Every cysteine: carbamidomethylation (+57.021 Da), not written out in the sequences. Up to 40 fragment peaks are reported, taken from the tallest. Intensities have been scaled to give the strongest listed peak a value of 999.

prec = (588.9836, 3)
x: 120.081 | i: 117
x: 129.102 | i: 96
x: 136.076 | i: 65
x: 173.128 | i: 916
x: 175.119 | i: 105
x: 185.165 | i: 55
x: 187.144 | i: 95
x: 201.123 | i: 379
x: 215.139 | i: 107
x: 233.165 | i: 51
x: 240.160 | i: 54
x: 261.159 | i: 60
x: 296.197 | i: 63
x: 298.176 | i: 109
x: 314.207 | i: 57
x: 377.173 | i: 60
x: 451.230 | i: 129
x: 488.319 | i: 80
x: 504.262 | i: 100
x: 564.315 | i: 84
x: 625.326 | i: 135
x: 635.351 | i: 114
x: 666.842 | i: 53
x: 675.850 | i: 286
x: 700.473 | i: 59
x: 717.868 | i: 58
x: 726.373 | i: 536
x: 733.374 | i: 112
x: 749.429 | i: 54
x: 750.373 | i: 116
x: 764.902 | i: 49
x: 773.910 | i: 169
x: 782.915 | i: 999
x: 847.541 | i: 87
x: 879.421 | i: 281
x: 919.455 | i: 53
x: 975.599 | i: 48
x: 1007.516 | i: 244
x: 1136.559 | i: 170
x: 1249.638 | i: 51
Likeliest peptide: SILTTLEKEDALFER
Estimated confidence: secure, 99%
Formula: C78H129N19O27; Bond coverage: 12 of 14; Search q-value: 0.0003; Protein match: Silent chromatin protein ESC1 (ESC1, Q03661); Position in protein: 101-115; Organism: Saccharomyces cerevisiae
Assignments:
m/z 120.081: immonium F
m/z 173.128: a2
m/z 175.119: y1
m/z 187.144: LT-CO internal
m/z 201.123: b2
m/z 215.139: LT internal
m/z 233.165: LF-CO internal
m/z 261.159: LF internal
m/z 296.197: b3-H2O
m/z 314.207: b3
m/z 451.230: y3
m/z 504.262: y8++
m/z 564.315: y4
m/z 625.326: y10++
m/z 635.351: y5
m/z 666.842: y11-H2O++
m/z 675.850: y11++
m/z 726.373: y12++
m/z 750.373: y6
m/z 773.910: y13-H2O++
m/z 782.915: y13++
m/z 879.421: y7
m/z 1007.516: y8
m/z 1136.559: y9
m/z 1249.638: y10

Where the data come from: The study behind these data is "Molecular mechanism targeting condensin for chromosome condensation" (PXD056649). The analysed material came from Saccharomyces cerevisiae. Conditions of this sample: material: recombinant full-length Sgo1 with condensin holo-complex; treatment: BS3 crosslinking; extract: gel band, GluC then trypsin digest. Digestion was done with trypsin. Acquisition was done on Orbitrap Fusion Lumos.